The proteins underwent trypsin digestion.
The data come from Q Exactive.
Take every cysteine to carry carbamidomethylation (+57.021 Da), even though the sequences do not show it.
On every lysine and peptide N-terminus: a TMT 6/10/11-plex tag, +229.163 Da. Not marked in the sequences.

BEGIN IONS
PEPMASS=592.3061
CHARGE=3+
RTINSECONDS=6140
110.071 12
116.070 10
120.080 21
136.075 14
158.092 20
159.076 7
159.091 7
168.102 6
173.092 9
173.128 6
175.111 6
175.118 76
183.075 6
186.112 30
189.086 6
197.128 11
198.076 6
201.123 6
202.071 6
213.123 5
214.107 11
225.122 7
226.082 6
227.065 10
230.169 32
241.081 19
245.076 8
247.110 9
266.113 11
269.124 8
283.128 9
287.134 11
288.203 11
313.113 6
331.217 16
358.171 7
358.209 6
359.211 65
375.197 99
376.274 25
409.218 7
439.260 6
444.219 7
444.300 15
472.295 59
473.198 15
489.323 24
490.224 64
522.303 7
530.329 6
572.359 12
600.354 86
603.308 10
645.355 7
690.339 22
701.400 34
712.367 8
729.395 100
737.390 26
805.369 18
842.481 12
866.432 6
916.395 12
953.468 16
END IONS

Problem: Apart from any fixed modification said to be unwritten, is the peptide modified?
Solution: Yes, it carries deamidation on N10.

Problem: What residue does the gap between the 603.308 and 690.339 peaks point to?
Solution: The separation is 87.031, consistent with serine (S) at residue mass 87.032.

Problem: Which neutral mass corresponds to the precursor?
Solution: 1773.896 Da [(m/z − 1.00728) × 3].

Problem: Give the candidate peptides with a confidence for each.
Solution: ELQELQDSLN[Deamidated]AER
P(correct): 99%

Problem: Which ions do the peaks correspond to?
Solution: 175.12 y(1); 375.20 y(3); 490.22 y(4); 603.31 y(5); 690.34 y(6); 805.37 y(7); 359.21 b(1); 472.30 b(2); 600.35 b(3); 729.40 b(4); 842.48 b(5); 158.09 y(1)-NH3; 287.13 y(2)-NH3; 358.17 y(3)-NH3; 473.20 y(4)-NH3; 916.40 y(8)-NH3; 712.37 b(4)-NH3; 331.22 a(1); 444.30 a(2); 572.36 a(3); 701.40 a(4); 173.13 internal-SL-CO; 201.12 internal-SL; 230.17 intact tag

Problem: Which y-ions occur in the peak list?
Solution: y1, y3, y4, y5, y6 and y7.

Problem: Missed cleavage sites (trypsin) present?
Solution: Count: 0.